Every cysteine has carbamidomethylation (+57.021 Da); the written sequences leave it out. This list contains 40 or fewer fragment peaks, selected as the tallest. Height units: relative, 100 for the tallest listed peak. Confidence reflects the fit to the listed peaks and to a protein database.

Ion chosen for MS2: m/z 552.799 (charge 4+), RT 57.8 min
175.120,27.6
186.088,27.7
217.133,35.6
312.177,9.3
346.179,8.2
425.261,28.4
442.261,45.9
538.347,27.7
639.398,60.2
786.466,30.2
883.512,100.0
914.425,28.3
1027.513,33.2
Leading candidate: GGASTERPVDELLPFTLIHR (highly likely)
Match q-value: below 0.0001 | Species: Caulobacter vibrioides | Neutral mass: 2207.167 Da
Peak identities: 175.120 y1, 186.088 b3, 312.177 y2, 346.179 internal PFT, 425.261 y3, 442.261 y7 2+, 538.347 y4, 639.398 y5, 786.466 y6, 883.512 y7

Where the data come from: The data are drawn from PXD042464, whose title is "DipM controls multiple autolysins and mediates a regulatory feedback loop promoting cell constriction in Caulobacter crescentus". Species sampled: Caulobacter vibrioides. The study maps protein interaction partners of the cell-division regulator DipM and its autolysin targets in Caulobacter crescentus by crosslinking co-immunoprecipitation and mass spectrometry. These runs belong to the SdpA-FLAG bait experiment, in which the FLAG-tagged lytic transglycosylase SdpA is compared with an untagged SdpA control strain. Conditions of this sample: strain: NA1000 derivative; material: cells; extract: anti-FLAG co-immunoprecipitation after formaldehyde crosslinking. enzyme=trypsin. Fragment spectra were generated by HCD and measured on Q Exactive Plus.